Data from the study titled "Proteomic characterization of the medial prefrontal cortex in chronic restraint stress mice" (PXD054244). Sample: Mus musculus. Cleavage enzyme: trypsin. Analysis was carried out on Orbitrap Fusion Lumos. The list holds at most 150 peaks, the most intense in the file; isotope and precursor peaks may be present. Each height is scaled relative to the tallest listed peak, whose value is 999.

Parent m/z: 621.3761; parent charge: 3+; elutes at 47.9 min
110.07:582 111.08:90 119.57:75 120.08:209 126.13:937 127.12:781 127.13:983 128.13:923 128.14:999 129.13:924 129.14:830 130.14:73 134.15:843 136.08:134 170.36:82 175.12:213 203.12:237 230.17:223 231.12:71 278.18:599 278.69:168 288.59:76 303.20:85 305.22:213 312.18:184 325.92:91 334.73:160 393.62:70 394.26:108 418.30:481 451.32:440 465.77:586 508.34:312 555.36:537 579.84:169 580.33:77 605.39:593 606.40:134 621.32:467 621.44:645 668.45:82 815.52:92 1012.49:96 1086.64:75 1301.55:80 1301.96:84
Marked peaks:
  451.32 y1
  508.34 y2
  605.39 y3
  303.20 y3++
  418.30 b1
  555.36 b2
  278.18 b2++
  668.45 b3
  334.73 b3++
  815.52 b4
  465.77 b5++
  579.84 b7++
  110.07 imm. H
  120.08 imm. F
  305.22 cleaved tag
  126.13 tag reporter
  127.12 tag reporter
  127.13 tag reporter
  128.13 tag reporter
  128.14 tag reporter
  129.13 tag reporter
  129.14 tag reporter
  130.14 tag reporter
  134.15 tag reporter
  111.08 imm. H M+1
  278.69 b2++ M+1
  580.33 b7++ M+1
  606.40 y3 M+1
ID: (tmtpro)-IHLFDIDVPGK(tmtpro)
Estimated confidence: high, 99%
Modified residues: a TMTpro tag on the N-terminus and a TMTpro tag on K11
Chemical formula: C75[13C]14H142N16[15N]4O22
Calculated mass: 1861.0959 Da
Intensity explained: 81%
Backbone bonds with an ion: 9 of 10
Protein match: Omega-amidase NIT2 (Nit2, Q9JHW2)
Protein's organism: Mus musculus